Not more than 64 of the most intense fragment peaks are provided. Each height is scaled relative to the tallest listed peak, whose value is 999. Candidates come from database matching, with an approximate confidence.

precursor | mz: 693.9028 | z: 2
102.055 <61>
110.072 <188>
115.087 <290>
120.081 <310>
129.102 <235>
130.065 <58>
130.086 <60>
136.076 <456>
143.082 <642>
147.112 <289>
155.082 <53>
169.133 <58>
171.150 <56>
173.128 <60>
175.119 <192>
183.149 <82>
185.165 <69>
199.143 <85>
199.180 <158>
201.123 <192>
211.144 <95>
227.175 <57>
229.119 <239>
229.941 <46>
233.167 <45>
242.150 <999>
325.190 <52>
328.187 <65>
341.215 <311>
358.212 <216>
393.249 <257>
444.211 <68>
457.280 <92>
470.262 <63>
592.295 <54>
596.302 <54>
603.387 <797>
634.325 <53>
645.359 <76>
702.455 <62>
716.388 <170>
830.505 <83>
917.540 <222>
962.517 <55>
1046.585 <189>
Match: (+43.01)-VVVESGAVPIFVK
Reliability: 90%
Modifications: carbamylation on the N-terminus
Cleavages seen: 9 of 12
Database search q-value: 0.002
Measured neutral mass: 1385.791 Da
Order taken from the database: G6-A7, P9-I10, F11-V12
Ion assignments: 102.06 = imm. E | 115.09 = a1 | 120.08 = imm. F | 129.10 = y1-H2O | 130.09 = y1-NH3 | 143.08 = b1 | 147.11 = y1 | 171.15 = int(VV-CO) | 183.15 = int(PI-CO) | 199.14 = int(VV) | 201.12 = int(VE-CO) | 211.14 = int(PI) | 229.12 = int(VE) | 242.15 = b2 | 328.19 = int(VVE) | 341.22 = b3 | 358.21 = int(PIF) | 393.25 = y3 | 457.28 = int(VPIF) | 470.26 = b4 | 596.30 = b6-H2O | 603.39 = y5 | 702.46 = y6 | 830.51 = y8 | 917.54 = y9 | 1046.59 = y10

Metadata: Peptides were produced with trypsin as the protease. Run on Q Exactive.